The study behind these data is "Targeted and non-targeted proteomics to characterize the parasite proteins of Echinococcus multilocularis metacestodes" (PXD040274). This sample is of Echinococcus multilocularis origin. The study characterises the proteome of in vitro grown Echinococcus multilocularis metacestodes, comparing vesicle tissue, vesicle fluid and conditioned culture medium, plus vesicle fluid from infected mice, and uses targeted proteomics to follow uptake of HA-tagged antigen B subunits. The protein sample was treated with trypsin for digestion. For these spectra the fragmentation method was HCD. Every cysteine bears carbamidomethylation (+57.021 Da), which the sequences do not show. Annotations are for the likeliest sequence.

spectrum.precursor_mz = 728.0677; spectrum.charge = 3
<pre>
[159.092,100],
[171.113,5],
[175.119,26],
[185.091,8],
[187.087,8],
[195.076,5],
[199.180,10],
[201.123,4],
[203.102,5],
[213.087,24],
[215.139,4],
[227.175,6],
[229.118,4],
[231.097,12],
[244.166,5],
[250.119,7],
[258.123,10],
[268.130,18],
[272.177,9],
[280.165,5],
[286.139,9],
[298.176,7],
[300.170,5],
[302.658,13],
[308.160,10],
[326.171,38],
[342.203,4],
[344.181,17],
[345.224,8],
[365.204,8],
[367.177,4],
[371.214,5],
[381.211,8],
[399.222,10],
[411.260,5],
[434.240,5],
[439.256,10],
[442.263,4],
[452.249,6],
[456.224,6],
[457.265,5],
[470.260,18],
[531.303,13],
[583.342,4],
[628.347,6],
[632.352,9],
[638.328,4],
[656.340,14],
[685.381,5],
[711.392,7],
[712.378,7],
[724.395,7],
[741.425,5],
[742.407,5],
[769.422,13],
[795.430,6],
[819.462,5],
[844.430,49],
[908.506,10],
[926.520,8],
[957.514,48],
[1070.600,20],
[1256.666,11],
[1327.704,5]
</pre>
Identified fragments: 175.12 (y1), 345.22 (y3), 531.30 (y4), 632.35 (y5), 365.20 (y6(2+)), 844.43 (y7), 957.51 (y8), 1070.60 (y9), 1256.67 (y10), 1327.70 (y11), 231.10 (b2), 344.18 (b3), 457.27 (b4), 926.52 (b9), 711.39 (y6-H2O), 712.38 (y6-NH3), 213.09 (b2-H2O), 326.17 (b3-H2O), 439.26 (b4-H2O), 908.51 (b9-H2O), 203.10 (a2), 171.11 (int(AV)), 185.09 (int(PS)), 199.18 (int(IL-CO)), 201.12 (int(LD-CO)), 215.14 (int(TI)), 227.18 (int(IL)), 229.12 (int(LD)), 258.12 (int(AW)), 268.13 (int(PST-H2O)), 272.18 (int(WL-CO)), 280.17 (int(LPS-H2O)), 286.14 (int(PST)), 298.18 (int(LPS)), 300.17 (int(WL)), 342.20 (int(LLD)), 399.22 (int(LPST)), 411.26 (int(ILPS)), 456.22 (int(PTWA)), 470.26 (int(PSTLA)), 656.34 (int(PSTLAW)), 159.09 (immonium W)
Interpretation: ETILPSTLAWLLDPTWAVR (99%)
PTMs: none
Precursor mass error: -1.0 ppm
Intensity explained: 81%
Cleavages seen: 13 of 18
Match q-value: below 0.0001
Species: Echinococcus multilocularis
Observed mass: 2181.181 Da